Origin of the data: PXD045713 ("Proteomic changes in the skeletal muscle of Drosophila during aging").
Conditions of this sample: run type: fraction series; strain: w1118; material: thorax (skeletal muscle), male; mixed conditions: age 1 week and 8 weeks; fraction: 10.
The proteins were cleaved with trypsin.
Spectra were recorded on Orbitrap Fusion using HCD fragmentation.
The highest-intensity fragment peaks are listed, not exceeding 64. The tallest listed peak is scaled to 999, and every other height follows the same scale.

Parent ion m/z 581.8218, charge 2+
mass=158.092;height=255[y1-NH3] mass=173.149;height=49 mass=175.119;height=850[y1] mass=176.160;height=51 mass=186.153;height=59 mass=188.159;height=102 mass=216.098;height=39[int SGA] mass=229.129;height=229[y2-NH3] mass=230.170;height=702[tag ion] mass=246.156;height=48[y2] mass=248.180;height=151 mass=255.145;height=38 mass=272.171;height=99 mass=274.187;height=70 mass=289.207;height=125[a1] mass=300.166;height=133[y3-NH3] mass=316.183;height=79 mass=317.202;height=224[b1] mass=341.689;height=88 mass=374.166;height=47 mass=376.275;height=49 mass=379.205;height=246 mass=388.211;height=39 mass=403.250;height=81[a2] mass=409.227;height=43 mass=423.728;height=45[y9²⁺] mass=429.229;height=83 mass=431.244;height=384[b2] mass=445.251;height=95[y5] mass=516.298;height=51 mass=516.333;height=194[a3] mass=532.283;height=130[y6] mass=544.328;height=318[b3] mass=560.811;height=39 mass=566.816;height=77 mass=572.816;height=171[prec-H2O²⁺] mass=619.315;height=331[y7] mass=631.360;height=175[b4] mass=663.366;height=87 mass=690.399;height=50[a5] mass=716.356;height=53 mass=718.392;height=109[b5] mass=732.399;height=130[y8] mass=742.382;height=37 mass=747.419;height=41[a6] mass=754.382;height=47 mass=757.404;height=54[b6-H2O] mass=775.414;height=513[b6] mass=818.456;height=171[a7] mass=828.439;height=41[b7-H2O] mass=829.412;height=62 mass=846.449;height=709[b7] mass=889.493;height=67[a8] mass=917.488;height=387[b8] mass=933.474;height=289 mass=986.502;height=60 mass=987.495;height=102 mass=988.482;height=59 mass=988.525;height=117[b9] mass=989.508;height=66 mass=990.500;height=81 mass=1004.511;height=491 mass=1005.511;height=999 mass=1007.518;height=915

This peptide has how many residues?
It has 10 residues.

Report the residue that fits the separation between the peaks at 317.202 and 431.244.
Measured gap 114.042 versus residue mass 114.043: a match to asparagine (N).

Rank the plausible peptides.
[TMT6plex]-SNISSGAAAR (confidence 99%)